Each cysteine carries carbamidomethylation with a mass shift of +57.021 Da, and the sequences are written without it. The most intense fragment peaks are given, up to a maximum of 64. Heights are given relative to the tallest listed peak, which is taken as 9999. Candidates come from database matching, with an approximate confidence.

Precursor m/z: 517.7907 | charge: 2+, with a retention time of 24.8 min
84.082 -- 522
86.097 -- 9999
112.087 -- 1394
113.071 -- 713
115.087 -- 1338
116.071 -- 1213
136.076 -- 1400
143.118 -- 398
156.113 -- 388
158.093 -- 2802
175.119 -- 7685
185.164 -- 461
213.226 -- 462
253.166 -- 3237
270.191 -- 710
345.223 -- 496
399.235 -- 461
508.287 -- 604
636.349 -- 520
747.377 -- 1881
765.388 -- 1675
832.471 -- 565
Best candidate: LREQYGIR
Estimated probability: 0.99
Modified residues: none; Molecular formula: C45H75N15O13; Calculated mass: 1033.5669 Da; Bond coverage: 6 of 7; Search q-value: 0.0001; Order taken from the database: L1-R2
Peak identities:
m/z 86.10: L/I immonium
m/z 112.09: R-NH3 immonium
m/z 136.08: Y immonium
m/z 158.09: y_1-NH3
m/z 175.12: y_1
m/z 253.17: b_2-NH3
m/z 270.19: b_2
m/z 345.22: y_3
m/z 399.24: b_3
m/z 508.29: y_4
m/z 636.35: y_5
m/z 747.38: b_6
m/z 765.39: y_6

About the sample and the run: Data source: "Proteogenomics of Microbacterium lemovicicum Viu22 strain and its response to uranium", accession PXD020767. The analysed material came from Microbacterium sp. LEw-1055. Recorded for this sample: strain: Viu22. Digestion was done with trypsin. Spectra from Q Exactive HF.